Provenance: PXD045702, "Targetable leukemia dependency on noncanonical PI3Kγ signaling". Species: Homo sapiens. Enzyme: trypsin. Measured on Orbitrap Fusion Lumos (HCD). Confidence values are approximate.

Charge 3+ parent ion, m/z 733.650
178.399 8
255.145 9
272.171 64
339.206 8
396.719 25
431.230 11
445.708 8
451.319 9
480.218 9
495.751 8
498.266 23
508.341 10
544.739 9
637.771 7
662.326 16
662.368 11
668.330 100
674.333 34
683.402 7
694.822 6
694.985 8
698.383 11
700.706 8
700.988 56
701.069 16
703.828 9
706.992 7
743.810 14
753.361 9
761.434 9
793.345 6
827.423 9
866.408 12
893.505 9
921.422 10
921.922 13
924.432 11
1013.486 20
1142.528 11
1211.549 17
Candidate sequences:
1) (tmtpro)-RFS(ph)DS(ph)EGEETVPEPR (confidence 99%)
Monoisotopic mass: 2197.9255 Da | Intensity explained: 44% | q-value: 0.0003 | Measured neutral mass: 2197.928 Da
Matched peaks:
178.399 8 none
255.145 9 y2-NH3
272.171 64 y2
339.206 8 b3-H3PO4^2+
396.719 25 b4-H3PO4^2+
431.230 11 none
445.708 8 b4^2+
451.319 9 none
480.218 9 b5-H3PO4^2+
495.751 8 none
498.266 23 y4
508.341 10 none
544.739 9 b6-H3PO4^2+
637.771 7 b8-H3PO4^2+
662.326 16 none
662.368 11 none
668.330 100 none
674.333 34 none
683.402 7 none
694.822 6 none
694.985 8 none
698.383 11 y6
700.706 8 none
700.988 56 prec-H3PO4^3+
701.069 16 none
703.828 9 none
706.992 7 none
743.810 14 none
753.361 9 none
761.434 9 none
793.345 6 none
827.423 9 y7
866.408 12 none
893.505 9 none
921.422 10 none
921.922 13 none
924.432 11 none
1013.486 20 y9
1142.528 11 y10
1211.549 17 y11-H3PO4